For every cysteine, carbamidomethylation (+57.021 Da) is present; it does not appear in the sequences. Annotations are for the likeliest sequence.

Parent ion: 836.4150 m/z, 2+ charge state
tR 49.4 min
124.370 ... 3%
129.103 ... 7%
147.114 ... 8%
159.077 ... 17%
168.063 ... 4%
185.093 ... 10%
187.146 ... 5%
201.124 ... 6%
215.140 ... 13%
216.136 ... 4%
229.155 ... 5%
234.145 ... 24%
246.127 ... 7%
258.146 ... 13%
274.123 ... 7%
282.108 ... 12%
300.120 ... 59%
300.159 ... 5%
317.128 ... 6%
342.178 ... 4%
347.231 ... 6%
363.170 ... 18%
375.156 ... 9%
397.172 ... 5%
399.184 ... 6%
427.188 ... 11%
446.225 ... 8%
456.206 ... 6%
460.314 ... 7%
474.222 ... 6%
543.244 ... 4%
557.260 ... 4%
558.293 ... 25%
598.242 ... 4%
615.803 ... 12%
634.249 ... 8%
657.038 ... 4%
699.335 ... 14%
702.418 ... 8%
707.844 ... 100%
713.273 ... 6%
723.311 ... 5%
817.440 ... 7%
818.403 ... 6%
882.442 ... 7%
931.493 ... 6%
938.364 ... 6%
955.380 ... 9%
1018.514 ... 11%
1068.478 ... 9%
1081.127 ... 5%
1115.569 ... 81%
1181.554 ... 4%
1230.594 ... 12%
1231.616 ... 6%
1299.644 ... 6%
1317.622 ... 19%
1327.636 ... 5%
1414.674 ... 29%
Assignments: 147.114 is y1; 234.145 is y2; 347.231 is y3; 460.314 is y4; 702.418 is y7; 817.440 is y8; 931.493 is y9; 1018.514 is y10; 1115.569 is y11; 558.293 is y11++; 1230.594 is y12; 615.803 is y12++; 1317.622 is y13; 1414.674 is y14; 707.844 is y14++; 159.077 is b2; 258.146 is b3; 557.260 is b6; 129.103 is y1-H2O; 216.136 is y2-H2O; 699.335 is y14-NH3++; 185.093 is int(PS); 201.124 is int(IS); 282.108 is int(PSD-H2O); 300.120 is int(PSD); 397.172 is int(PSDP)
Ranking:
1) TGVPSDPSNDNGALISK (99%)
PTMs: none
Molecular formula: C69H114N20O28
Monoisotopic mass: 1670.8111 Da
Mass error: +2.6 ppm
Matched intensity: 70%
Protein match: 2-aminomuconic semialdehyde dehydrogenase (aldh8a1, Q66I21)
Protein positions: 316-332
Residues whose order the peaks leave open: T1-G2, N11-A13

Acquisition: Organism: Danio rerio. Digestion was done with trypsin. Fragmentation by HCD; spectra measured on Orbitrap Exploris 480.